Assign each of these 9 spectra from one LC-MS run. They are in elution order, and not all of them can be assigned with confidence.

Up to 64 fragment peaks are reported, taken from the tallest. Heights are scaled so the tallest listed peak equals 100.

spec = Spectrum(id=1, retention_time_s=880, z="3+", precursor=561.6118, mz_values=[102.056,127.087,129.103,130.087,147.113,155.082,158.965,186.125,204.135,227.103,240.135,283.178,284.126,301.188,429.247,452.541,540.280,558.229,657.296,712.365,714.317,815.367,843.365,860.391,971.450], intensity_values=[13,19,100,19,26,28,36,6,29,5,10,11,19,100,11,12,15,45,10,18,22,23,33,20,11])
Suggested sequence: (cam)-GDRGDVGEKGPEGAPGK
Probability: 0.70
Annotated peaks:
* 301.188 = y3
* 129.103 = y1-H2O
* 558.229 = b5
* 843.365 = b8
* 204.135 = y2
* 155.082 = int(GP)
* 147.113 = y1
* 815.367 = a8
* 714.317 = b7
* 127.087 = int(GP-CO)
* 130.087 = y1-NH3
* 284.126 = int(GPE)
* 712.365 = y8
* 540.280 = y6-H2O
* 102.056 = immonium E
* 283.178 = y3-H2O
* 971.450 = b9
* 429.247 = y5
* 657.296 = b6
* 186.125 = y2-H2O
* 227.103 = int(PE)

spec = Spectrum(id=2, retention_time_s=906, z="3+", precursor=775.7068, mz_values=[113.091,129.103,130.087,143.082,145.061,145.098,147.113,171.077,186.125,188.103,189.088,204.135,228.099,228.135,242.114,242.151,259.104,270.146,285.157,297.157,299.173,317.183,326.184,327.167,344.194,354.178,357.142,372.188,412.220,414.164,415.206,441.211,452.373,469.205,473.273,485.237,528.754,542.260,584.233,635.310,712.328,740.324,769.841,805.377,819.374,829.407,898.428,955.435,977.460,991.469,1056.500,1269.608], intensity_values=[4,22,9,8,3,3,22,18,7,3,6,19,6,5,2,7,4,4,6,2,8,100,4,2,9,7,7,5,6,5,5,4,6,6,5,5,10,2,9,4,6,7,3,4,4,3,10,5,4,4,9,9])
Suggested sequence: GGLGSP(ox)GP(ox)KGDKGEP(ox)GGP(ox)GADGVP(ox)GK
Probability: 0.75
Annotated peaks:
* 317.183 = y3
* 147.113 = y1
* 129.103 = y1-H2O
* 204.135 = y2
* 171.077 = int(P(ox)G)
* 528.754 = y12^2
* 1056.500 = y12
* 130.087 = y1-NH3
* 1269.608 = b14
* 344.194 = a5
* 143.082 = int(P(ox)G-CO)
* 299.173 = y3-H2O
* 186.125 = y2-H2O
* 354.178 = b5-H2O
* 357.142 = int(GEP(ox)G)
* 242.151 = int(P(ox)K)
* 412.220 = int(P(ox)GP(ox)K)
* 469.205 = int(P(ox)GGP(ox)GA)
* 285.157 = b4
* 228.099 = int(P(ox)GG)
* 228.135 = b3
* 414.164 = int(P(ox)GADG)
* 415.206 = y9^2
* 485.237 = b6
* 372.188 = b5
* 473.273 = y5
* 270.146 = int(GVP(ox))
* 977.460 = y21^2
* 635.310 = b14^2
* 805.377 = b18^2
* 145.061 = int(GS)
* 829.407 = y9
* 327.167 = int(GVP(ox)G)
* 242.114 = int(P(ox)GA)
* 542.260 = b7

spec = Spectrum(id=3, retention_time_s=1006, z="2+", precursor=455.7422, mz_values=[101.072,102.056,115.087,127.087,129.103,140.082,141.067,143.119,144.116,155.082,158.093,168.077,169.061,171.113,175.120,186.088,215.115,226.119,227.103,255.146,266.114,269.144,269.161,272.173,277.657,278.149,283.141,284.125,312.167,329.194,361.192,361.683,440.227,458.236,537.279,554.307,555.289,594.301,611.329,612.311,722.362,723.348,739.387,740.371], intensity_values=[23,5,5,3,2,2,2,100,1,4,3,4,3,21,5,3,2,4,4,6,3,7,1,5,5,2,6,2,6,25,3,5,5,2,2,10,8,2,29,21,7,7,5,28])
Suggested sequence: GIQGPQ(deam)GPR
Probability: 0.70
Other possibilities: GIQ(deam)GPQGPR (0.25)
Annotated peaks (first sequence):
* 143.119 = a2
* 740.371 = y7
* 329.194 = y3
* 101.072 = immonium Q
* 612.311 = y6
* 171.113 = b2
* 555.289 = y5
* 723.348 = y7-NH3
* 283.141 = int(QGP)
* 312.167 = y3-NH3
* 255.146 = y2-NH3
* 440.227 = y4-H2O
* 175.120 = y1
* 272.173 = y2
* 227.103 = int(PQ(deam))
* 155.082 = int(GP)
* 127.087 = int(GP-CO)
* 186.088 = int(QG)
* 158.093 = y1-NH3
* 278.149 = y5^2
* 284.125 = int(GPQ(deam))
* 458.236 = y4

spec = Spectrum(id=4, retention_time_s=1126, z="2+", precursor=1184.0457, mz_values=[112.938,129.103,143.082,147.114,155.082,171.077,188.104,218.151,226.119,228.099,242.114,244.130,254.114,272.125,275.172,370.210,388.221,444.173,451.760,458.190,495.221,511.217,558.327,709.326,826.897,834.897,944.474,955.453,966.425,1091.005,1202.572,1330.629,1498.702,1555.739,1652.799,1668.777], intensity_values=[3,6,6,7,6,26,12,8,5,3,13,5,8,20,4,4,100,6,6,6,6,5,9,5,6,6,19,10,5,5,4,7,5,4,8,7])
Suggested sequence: GEP(ox)GTP(ox)GSPGPAGASGNP(ox)GTDGIP(ox)GAK
Probability: 0.40
Other possibilities: GEP(ox)GTPGSP(ox)GPAGASGNP(ox)GTDGIP(ox)GAK (0.35)
Annotated peaks (first sequence):
* 388.221 = y4
* 171.077 = int(P(ox)G)
* 272.125 = a3
* 944.474 = y10
* 242.114 = int(GSP)
* 955.453 = y22^2
* 558.327 = y6
* 218.151 = y2
* 1652.799 = y19
* 1330.629 = y15
* 147.114 = y1
* 826.897 = y19^2
* 458.190 = b5
* 155.082 = int(PG)
* 444.173 = int(P(ox)GTDG)
* 129.103 = y1-H2O
* 143.082 = int(P(ox)G-CO)
* 226.119 = int(GPA)
* 1091.005 = y25^2
* 966.425 = b11
* 370.210 = y4-H2O
* 1555.739 = y18
* 275.172 = y3
* 1202.572 = y13
* 228.099 = int(NP(ox))

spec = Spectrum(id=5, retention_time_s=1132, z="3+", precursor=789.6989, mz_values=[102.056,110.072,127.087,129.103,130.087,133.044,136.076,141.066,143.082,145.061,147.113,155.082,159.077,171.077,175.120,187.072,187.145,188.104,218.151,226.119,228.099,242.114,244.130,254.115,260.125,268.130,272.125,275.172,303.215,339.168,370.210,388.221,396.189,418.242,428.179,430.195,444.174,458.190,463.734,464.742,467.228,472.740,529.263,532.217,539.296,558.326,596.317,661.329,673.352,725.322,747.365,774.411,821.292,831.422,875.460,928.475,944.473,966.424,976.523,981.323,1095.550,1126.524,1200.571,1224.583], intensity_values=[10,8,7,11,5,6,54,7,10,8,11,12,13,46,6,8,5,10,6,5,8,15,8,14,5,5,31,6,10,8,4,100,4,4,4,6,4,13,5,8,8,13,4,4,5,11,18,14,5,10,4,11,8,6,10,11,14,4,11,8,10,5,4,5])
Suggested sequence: GEP(ox)GTP(ox)GSPGPAGASGNP(ox)GTDGIP(ox)GAK
Probability: 0.20
Other possibilities: GEP(ox)GTPGSP(ox)GPAGASGNP(ox)GTDGIP(ox)GAK (0.20)
Annotated peaks (first sequence):
* 388.221 = y4
* 272.125 = a3
* 242.114 = int(GSP)
* 944.473 = y10
* 458.190 = b5
* 159.077 = a2
* 472.740 = y10^2
* 129.103 = y1-H2O
* 558.326 = y6
* 147.113 = y1
* 102.056 = immonium E
* 187.072 = b2
* 339.168 = int(SPGP)
* 218.151 = y2
* 831.422 = y9
* 430.195 = a5
* 275.172 = y3
* 673.352 = y7
* 226.119 = int(GPA)
* 130.087 = y1-NH3
* 463.734 = y10-H2O^2
* 444.174 = int(P(ox)GTDG)
* 966.424 = b11
* 370.210 = y4-H2O

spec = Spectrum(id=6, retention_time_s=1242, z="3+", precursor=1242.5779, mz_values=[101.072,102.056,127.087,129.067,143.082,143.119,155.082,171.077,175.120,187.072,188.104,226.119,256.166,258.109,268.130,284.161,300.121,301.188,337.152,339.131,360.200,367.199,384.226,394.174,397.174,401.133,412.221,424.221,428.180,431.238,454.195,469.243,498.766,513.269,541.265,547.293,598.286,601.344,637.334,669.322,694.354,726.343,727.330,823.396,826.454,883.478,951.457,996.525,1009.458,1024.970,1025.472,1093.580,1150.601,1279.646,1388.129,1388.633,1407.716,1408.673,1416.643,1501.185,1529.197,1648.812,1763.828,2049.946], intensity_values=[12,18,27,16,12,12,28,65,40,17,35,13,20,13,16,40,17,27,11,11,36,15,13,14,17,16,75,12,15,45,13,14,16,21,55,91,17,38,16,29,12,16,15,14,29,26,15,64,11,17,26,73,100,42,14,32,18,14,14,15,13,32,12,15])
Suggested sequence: AGEP(ox)GLQGPAGP(ox)P(ox)GEKGEP(ox)GDDGPSGAEGPP(ox)GPQGLAGQR
Probability: 0.65
Annotated peaks:
* 1150.601 = y12
* 547.293 = y11^2
* 412.221 = int(P(ox)GLQ)
* 1093.580 = y11
* 171.077 = int(P(ox)G)
* 996.525 = y10
* 541.265 = b6
* 431.238 = y4
* 1279.646 = y13
* 175.120 = y1
* 284.161 = int(P(ox)GL)
* 601.344 = y6
* 360.200 = y3
* 1388.633 = y29^2+i
* 1648.812 = y18
* 669.322 = b7
* 826.454 = y8
* 155.082 = int(GP)
* 127.087 = int(GP-CO)
* 1025.472 = y22^2+i
* 883.478 = y9
* 513.269 = a6
* 102.056 = immonium E
* 1024.970 = y22^2
* 397.174 = int(EGPP(ox))
* 598.286 = int(P(ox)P(ox)GEKG)
* 187.072 = int(GE)
* 300.121 = int(GEP(ox))
* 129.067 = b2
* 726.343 = b8
* 498.766 = y10^2
* 401.133 = int(P(ox)GDD)
* 268.130 = int(GPP(ox))
* 428.180 = b5
* 951.457 = b11
* 823.396 = b9
* 1388.129 = y29^2
* 469.243 = int(P(ox)GLQG)
* 1416.643 = y30^2
* 258.109 = b3
* 226.119 = int(PQ)
* 1529.197 = y33^2
* 143.082 = int(P(ox)G-CO)
* 101.072 = a2
* 1763.828 = y19

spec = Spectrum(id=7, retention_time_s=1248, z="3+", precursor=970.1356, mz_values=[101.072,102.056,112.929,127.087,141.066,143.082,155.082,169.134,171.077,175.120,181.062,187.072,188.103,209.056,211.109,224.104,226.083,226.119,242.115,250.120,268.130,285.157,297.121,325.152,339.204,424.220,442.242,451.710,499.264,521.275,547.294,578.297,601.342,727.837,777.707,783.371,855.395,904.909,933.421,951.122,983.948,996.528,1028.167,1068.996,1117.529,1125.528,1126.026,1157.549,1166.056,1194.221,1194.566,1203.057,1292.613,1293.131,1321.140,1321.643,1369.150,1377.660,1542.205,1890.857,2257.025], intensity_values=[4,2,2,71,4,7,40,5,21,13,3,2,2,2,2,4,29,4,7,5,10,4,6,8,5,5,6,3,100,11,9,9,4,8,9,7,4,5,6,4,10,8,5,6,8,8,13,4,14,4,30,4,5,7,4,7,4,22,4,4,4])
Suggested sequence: GPP(ox)GPVGPPGLTGPAGEP(ox)GREGSP(ox)GADGPP(ox)GR
Probability: 0.35
Annotated peaks:
* 499.264 = y5
* 127.087 = a2
* 155.082 = b2
* 1194.566 = y26^2
* 1377.660 = y30^2
* 171.077 = int(P(ox)G)
* 1166.056 = y25^2
* 175.120 = y1
* 521.275 = b6
* 268.130 = b3
* 983.948 = y21^2
* 578.297 = b7
* 1117.529 = y24^2
* 325.152 = b4
* 727.837 = y15^2
* 1321.643 = y29^2+i
* 242.115 = int(P(ox)GA)
* 143.082 = int(P(ox)G-CO)
* 1068.996 = y23^2
* 933.421 = y20^2
* 442.242 = y4
* 904.909 = y19^2
* 424.220 = int(P(ox)GPVG)
* 250.120 = b3-H2O
* 1369.150 = y30-NH3^2
* 855.395 = y9
* 1157.549 = y25-NH3^2
* 226.119 = int(GPA)
* 951.122 = y31^3
* 1321.140 = y29^2
* 211.109 = int(PP(ox))
* 187.072 = int(GE)
* 102.056 = immonium E

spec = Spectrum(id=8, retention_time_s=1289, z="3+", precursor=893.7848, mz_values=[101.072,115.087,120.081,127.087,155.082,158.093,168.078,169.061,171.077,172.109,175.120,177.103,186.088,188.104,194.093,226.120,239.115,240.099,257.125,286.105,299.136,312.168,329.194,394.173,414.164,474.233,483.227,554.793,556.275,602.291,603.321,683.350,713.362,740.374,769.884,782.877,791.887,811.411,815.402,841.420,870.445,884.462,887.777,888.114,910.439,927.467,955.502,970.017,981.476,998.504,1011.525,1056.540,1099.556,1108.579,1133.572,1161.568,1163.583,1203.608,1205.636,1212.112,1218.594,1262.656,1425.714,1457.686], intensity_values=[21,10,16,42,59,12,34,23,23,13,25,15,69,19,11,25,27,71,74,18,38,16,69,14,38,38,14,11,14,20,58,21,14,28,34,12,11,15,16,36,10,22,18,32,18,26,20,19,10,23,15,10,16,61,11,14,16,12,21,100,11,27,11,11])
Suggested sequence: QGAPGASGDRGPP(ox)GPVGPPGLTGPAGEPGR
Probability: 0.35
Annotated peaks:
* 1212.112 = y27^2
* 257.125 = b3
* 240.099 = b3-NH3
* 329.194 = y3
* 186.088 = b2
* 1108.579 = y12
* 155.082 = int(PG)
* 603.321 = y13^2
* 127.087 = int(PG-CO)
* 841.420 = y9
* 168.078 = b2-H2O
* 888.114 = prec-NH3^3
* 740.374 = y8
* 239.115 = b3-H2O
* 1262.656 = y14
* 175.120 = y1
* 226.120 = int(GAP)
* 171.077 = int(P(ox)G)
* 169.061 = b2-NH3
* 1205.636 = y13
* 101.072 = a1
* 683.350 = y7
* 970.017 = y21^2
* 887.777 = prec-H2O^3
* 312.168 = y3-NH3
* 1099.556 = y24^2
* 1163.583 = y26^2
* 1011.525 = y11
* 394.173 = b5-NH3
* 1203.608 = y27-NH3^2
* 158.093 = a2
* 554.793 = y12^2
* 1457.686 = b17-NH3

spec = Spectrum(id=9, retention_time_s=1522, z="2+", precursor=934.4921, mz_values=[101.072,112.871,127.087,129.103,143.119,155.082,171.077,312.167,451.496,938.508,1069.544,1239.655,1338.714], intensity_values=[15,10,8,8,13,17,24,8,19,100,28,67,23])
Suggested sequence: SGLGSQVGLMP(ox)GSVGPVGPR
Probability: 0.30
Annotated peaks:
* 938.508 = y10
* 1239.655 = y13
* 1069.544 = y11
* 171.077 = int(P(ox)G)
* 1338.714 = y14
* 155.082 = int(GP)
* 101.072 = immonium Q
* 312.167 = y3-NH3
* 127.087 = int(GP-CO)

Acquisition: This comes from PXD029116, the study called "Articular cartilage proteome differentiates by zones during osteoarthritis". Organism(s): Homo sapiens. Proteomes of human articular cartilage were compared between superficial, middle and deep zones. Cartilage came from osteoarthritis patients and from normal donors. The design supports zone comparisons within the cartilage. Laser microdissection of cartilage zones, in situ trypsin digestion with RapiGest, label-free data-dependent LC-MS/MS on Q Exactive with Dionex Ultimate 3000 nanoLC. The proteins were cleaved with trypsin. Which instrument? Q Exactive.